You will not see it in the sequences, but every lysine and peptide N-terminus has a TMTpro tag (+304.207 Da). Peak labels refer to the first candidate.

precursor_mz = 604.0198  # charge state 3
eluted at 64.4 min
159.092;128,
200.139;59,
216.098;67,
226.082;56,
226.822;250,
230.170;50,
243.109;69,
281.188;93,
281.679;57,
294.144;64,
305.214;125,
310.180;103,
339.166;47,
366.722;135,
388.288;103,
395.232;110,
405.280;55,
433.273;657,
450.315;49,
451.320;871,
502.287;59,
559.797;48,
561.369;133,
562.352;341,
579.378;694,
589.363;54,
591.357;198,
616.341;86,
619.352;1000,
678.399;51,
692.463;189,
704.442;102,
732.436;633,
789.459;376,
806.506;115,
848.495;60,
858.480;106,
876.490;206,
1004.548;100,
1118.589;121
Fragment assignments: 451.320 is y1 +K; 579.378 is y2 +Q; 692.463 is y3 +L; 806.506 is y4 +N; 433.273 is b1 +Q; 619.352 is b2 +W; 732.436 is b3 +L; 789.459 is b4 +G; 876.490 is b5 +S; 1004.548 is b6 +Q; 1118.589 is b7 +N; 561.369 is y2-H2O; 562.352 is y2-NH3; 281.679 is y2-NH3²⁺; 858.480 is b5-H2O; 405.280 is a1; 591.357 is a2; 704.442 is a3; 848.495 is a5; 216.098 is internal SQ; 243.109 is internal QN; 159.092 is immonium W; 305.214 is tag ion
Interpretation: QWLGSQNLQK (confidence 99%)
Mods: only the fixed ones; Chemical formula: C69[13C]14H134N18[15N]4O22; Theoretical neutral mass: 1809.0394 Da; Share of listed intensity explained: 82%; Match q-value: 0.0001; From protein: PilZ domain-containing protein (Bd2524, Q6MK86); Organism: Bdellovibrio bacteriovorus; Precursor neutral mass: 1809.038 Da

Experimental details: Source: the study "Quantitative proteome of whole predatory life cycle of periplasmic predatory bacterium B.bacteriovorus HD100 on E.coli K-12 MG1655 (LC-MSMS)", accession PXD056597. Sample species: Bdellovibrio bacteriovorus HD100. The proteins were cleaved with trypsin. Acquisition instrument: Orbitrap Fusion Lumos.